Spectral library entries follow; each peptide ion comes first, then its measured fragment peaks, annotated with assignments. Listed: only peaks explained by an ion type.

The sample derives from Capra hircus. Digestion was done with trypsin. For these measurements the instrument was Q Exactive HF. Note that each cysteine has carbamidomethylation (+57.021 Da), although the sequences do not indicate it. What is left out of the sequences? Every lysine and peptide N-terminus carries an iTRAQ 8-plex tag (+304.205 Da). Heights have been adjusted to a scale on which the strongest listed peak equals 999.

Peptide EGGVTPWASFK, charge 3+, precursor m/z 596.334
• 102.055,97 (imm(E))
• 159.090,263 (imm(W))
• 299.695,52 (y2++)
• 305.209,289 (tag ion)
• 355.176,74 (internal PWA)
• 434.251,411 (b1)
• 451.315,956 (y1)
• 463.276,97 (a2)
• 491.273,724 (b2)
• 520.297,72 (y6++)
• 530.285,71 (b3-H2O)
• 548.294,999 (b3)
• 598.382,413 (y2)
• 619.368,471 (a4)
• 647.363,711 (b4)
• 667.405,58 (y3-H2O)
• 685.415,380 (y3)
• 720.416,90 (a5)
• 730.400,586 (b5-H2O)
• 748.412,650 (b5)
• 756.453,334 (y4)
• 942.533,49 (y5)
Estimated confidence: high, 99%

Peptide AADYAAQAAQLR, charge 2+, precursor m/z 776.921
• 101.071,141 (imm(Q))
• 112.087,60 (imm(R-NH3))
• 136.076,194 (imm(Y))
• 143.081,39 (internal AA)
• 158.093,151 (y1-NH3)
• 175.119,529 (y1)
• 200.103,180 (internal AQ)
• 235.108,37 (internal YA)
• 271.140,204 (internal AAQ)
• 271.177,110 (y2-NH3)
• 288.203,56 (y2)
• 306.143,28 (internal YAA)
• 342.177,77 (internal AAQA)
• 348.250,86 (a1)
• 350.134,84 (internal ADY)
• 376.246,638 (b1)
• 416.261,40 (y3)
• 419.288,42 (a2)
• 421.171,105 (internal ADYA)
• 447.283,128 (b2)
• 470.271,35 (y4-NH3)
• 487.300,78 (y4)
• 541.303,37 (y5-NH3)
• 558.336,124 (y5)
• 562.310,436 (b3)
• 669.369,41 (y6-NH3)
• 686.391,107 (y6)
• 697.378,55 (a4)
• 725.373,200 (b4)
• 757.432,209 (y7)
• 768.418,43 (precursor-NH3++)
• 796.409,245 (b5)
• 828.469,246 (y8)
• 867.447,172 (b6)
• 974.506,45 (y9-NH3)
• 991.531,999 (y9)
• 995.506,94 (b7)
• 1066.533,57 (b8)
• 1089.541,56 (y10-NH3)
• 1106.559,298 (y10)
• 1137.583,46 (b9)
• 1177.595,528 (y11)
Estimated confidence: high, 99%

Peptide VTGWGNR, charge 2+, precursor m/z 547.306
• 112.087,258 (imm(R-NH3))
• 158.093,201 (y1-NH3)
• 159.091,680 (imm(W))
• 175.119,795 (y1)
• 272.136,244 (y2-NH3)
• 289.162,69 (y2)
• 329.154,233 (y3-NH3)
• 346.183,267 (y3)
• 376.283,184 (a1)
• 402.178,78 (internal TGWG)
• 404.277,690 (b1)
• 487.322,84 (b2-H2O)
• 505.327,71 (b2)
• 515.237,122 (y4-NH3)
• 532.263,128 (y4)
• 562.350,216 (b3)
• 572.259,109 (y5-NH3)
• 589.281,529 (y5)
• 672.322,90 (y6-H2O)
• 673.310,143 (y6-NH3)
• 690.329,999 (y6)
• 805.446,57 (b5)
• 919.491,73 (b6)
Estimated confidence: high, 99%